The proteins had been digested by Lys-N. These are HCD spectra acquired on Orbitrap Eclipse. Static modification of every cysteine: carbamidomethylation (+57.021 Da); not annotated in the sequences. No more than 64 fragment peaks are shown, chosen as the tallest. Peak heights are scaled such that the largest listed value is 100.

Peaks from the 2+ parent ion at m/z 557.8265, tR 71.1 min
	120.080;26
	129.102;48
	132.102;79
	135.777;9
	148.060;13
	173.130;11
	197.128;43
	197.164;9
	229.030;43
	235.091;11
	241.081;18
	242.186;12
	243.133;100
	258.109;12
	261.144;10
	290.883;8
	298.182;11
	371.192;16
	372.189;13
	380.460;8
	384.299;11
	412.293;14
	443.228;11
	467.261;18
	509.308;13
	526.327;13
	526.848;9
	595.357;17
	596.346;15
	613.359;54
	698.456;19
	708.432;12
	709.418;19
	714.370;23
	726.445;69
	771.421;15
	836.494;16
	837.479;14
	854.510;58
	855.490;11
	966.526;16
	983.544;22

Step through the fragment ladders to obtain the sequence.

Since the precursor at m/z 557.8265 has charge 2+, its neutral mass is 1113.638 Da.

Take a proton (1.007) as the start and read the b series from the N-terminus:
b2 242.186: +241.179 = a gap consistent with K + L/I
b4 412.293: +170.107 = a gap consistent with A + V, or G + L/I
b5 526.327: +114.034 = N
b6 613.359: +87.032 = S
b7 726.445: +113.086 = L/I
b8 854.510: +128.065 = Q
b9 983.544: +129.034 = E
Subtract the last b ion from the whole peptide (MH+, less water): 113.09 = L/I

Combined: [241.179 Da][170.107 Da]NSLQEL. These steps give only the mass of each gap. Each L may be isoleucine.

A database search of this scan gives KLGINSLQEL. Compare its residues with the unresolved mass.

- KL: calculated 241.179, observed 241.179
- GI: calculated 170.106, observed 170.107
Peptide mass: 1113.639 Da (calculated).

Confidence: 99%
Ion assignments: 132.102 -> y(1), 242.186 -> b(2), 243.133 -> y(2)-H2O, 258.109 -> QE internal, 261.144 -> y(2), 298.182 -> b(6)-H2O++, 371.192 -> y(3)-H2O, 372.189 -> GINS internal, 384.299 -> a(4), 412.293 -> b(4), 509.308 -> b(5)-NH3, 526.327 -> b(5), 595.357 -> b(6)-H2O, 596.346 -> b(6)-NH3, 613.359 -> b(6), 698.456 -> a(7), 708.432 -> b(7)-H2O, 709.418 -> b(7)-NH3, 726.445 -> b(7), 836.494 -> b(8)-H2O, 837.479 -> b(8)-NH3, 854.510 -> b(8), 966.526 -> b(9)-NH3, 983.544 -> b(9)